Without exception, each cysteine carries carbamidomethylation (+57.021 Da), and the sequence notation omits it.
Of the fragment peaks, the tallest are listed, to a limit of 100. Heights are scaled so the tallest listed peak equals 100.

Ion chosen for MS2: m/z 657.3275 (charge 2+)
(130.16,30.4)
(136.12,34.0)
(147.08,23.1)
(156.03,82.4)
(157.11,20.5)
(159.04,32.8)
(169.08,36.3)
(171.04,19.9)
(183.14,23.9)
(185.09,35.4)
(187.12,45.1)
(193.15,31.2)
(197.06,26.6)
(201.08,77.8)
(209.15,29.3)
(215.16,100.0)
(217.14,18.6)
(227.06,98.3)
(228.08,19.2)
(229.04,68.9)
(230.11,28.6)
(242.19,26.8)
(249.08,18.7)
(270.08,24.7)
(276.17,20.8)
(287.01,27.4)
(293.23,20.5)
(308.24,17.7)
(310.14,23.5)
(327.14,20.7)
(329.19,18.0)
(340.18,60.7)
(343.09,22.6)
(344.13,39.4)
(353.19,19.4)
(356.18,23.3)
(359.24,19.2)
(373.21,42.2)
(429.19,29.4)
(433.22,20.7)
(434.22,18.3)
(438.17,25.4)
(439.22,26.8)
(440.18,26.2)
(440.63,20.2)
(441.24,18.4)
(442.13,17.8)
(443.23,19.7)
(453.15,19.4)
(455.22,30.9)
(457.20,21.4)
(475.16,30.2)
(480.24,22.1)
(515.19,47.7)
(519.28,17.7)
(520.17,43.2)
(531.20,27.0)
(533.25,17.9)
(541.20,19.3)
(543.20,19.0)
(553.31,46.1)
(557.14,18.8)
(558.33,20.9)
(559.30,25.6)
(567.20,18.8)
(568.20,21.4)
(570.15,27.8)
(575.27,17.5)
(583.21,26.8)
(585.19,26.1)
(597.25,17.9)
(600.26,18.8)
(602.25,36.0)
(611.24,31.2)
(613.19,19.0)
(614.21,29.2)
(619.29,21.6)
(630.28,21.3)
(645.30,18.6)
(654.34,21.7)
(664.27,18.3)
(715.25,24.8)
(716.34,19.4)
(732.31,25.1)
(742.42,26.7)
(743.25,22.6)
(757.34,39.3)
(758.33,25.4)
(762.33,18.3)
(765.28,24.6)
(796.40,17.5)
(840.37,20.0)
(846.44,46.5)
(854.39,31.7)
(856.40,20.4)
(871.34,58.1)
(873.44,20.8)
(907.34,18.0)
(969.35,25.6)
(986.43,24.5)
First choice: VDLDNGFNVLAH
Chance of being right: 99%
Chemical formula: C58H88N16O19
Precursor mass error: -0.5 ppm
Bond coverage: 10 of 11
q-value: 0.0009
Termini: one end was not made by the enzyme
Order not shown by the fragments: V1-D2
Ions assigned:
156.03	y1
187.12	a2
197.06	b2-H2O
215.16	b2
227.06	y2
310.14	b3-H2O
340.18	y3
439.22	y4
443.23	b4
553.31	y5
557.14	b5
597.25	b6-NH3
614.21	b6
757.34	y7
871.34	y8
969.35	y9-NH3
986.43	y9

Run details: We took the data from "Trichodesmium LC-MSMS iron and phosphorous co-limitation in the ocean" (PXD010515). Sample species: Trichodesmium erythraeum IMS101. The sample: strain: IMS101. Proteins were digested with trypsin. The instrument was Orbitrap Fusion. Low-resolution MS/MS; allow 0.5 m/z on fragment masses.